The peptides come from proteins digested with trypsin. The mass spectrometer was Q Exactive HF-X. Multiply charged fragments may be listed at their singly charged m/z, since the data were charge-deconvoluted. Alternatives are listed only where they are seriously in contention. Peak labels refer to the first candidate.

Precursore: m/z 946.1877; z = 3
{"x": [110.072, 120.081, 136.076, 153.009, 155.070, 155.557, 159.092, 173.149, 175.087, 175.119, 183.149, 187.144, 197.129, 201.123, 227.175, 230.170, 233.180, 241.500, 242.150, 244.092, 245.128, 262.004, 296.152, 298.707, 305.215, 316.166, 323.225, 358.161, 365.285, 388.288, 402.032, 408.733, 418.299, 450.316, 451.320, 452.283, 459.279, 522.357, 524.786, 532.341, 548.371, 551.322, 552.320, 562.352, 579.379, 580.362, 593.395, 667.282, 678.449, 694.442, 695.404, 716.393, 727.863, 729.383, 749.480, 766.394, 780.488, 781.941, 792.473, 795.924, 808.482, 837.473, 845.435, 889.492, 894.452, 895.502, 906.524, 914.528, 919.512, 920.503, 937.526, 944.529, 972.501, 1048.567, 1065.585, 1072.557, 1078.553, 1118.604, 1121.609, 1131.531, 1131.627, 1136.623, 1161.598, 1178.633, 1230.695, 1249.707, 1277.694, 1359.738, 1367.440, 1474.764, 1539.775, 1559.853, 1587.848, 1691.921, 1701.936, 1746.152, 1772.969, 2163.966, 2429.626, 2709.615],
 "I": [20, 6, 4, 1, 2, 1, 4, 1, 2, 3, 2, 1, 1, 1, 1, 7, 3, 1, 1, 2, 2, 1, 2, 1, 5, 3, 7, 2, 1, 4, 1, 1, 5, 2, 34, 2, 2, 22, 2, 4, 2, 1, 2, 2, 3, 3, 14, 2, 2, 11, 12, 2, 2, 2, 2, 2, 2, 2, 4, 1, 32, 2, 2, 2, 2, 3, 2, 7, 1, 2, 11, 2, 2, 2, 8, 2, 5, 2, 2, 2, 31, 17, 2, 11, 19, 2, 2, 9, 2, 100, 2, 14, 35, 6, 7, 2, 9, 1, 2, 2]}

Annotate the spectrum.
451.32	y1 +K(+304.21)
522.36	y2 +A
593.40	y3 +A
694.44	y4 +T
937.53	y6 +QD
1065.59	y7 +Q
1136.62	y8 +A
1249.71	y9 +I
418.30	b1 +(+304.21)-L
532.34	b2 +N
695.40	b3 +Y
808.48	b4 +I
1131.63	b6 +HW
1230.70	b7 +V
1359.74	b8 +E
1474.76	b9 +D
1587.85	b10 +L
919.51	y6-H2O
920.50	y6-NH3
1048.57	y7-NH3
524.79	y7-NH3(2+)
1118.60	y8-H2O
780.49	a4
1559.85	a10
227.18	internal LI
244.09	internal QD
358.16	internal EDL
110.07	imm H
136.08	imm Y
159.09	imm W
305.22	cleaved tag

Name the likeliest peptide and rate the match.
(+304.21)-LNYIHWVEDLIAQQDTAAK(+304.21)
Posterior probability: 99%

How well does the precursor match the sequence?
Calc. m/z 946.1878, error -0.1 ppm.